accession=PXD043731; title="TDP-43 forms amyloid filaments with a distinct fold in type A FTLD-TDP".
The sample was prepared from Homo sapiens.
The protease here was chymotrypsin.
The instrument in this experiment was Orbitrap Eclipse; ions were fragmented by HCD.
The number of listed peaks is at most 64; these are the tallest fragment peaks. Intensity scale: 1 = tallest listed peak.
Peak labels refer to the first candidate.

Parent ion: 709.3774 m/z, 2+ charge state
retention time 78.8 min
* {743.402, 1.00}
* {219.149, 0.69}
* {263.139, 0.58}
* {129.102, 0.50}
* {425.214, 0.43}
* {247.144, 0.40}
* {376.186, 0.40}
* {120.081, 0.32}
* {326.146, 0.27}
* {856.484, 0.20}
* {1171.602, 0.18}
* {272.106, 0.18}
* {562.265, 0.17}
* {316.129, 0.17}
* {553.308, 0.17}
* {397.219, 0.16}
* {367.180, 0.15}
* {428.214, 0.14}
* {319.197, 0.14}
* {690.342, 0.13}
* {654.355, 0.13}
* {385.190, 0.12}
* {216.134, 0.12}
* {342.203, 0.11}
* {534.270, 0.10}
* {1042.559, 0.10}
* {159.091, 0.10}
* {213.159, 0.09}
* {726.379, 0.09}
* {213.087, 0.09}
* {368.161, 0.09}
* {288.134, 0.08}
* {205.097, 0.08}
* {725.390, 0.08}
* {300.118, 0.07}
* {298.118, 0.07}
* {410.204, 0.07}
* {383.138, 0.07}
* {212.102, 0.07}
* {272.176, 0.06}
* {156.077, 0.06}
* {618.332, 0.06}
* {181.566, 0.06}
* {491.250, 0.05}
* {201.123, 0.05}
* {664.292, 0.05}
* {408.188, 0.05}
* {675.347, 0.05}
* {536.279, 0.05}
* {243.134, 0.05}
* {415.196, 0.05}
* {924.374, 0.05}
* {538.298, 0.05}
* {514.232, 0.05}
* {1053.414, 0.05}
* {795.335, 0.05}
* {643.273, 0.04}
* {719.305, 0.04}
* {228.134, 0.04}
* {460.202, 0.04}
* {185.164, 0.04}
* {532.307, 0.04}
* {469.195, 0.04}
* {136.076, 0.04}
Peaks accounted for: 319.197 [y3 +KTA]; 532.307 [y5 +NV]; 743.402 [y7 +PN]; 856.484 [y8 +I]; 1042.559 [y9 +W]; 1171.602 [y10 +E]; 247.144 [b2 +FV]; 376.186 [b3 +E]; 562.265 [b4 +W]; 675.347 [b5 +I]; 725.390 [y7-H2O]; 726.379 [y7-NH3]; 219.149 [a2]; 534.270 [a4]; 212.102 [int. PN]; 288.134 [int. EW-CO]; 298.118 [int. EW-H2O]; 316.129 [int. EW]; 326.146 [int. PNN]; 397.219 [int. WIP]; 415.196 [int. VEW]; 425.214 [int. PNNV]; 553.308 [int. PNNVK]; 654.355 [int. PNNVKT]; 120.081 [imm F]; 159.091 [imm W]
Proposed peptide: FVEWIPNNVKTA
How sure: secure
Other candidates: none
Mods: none
Calculated monoisotopic mass: 1416.7402 Da
Error: +0.1 ppm
Explained intensity: 61%
Peptide ends: one end was not made by the enzyme
Order not fixed by the main ion series: F1-V2, P6-N7, N8-V9, K10-A12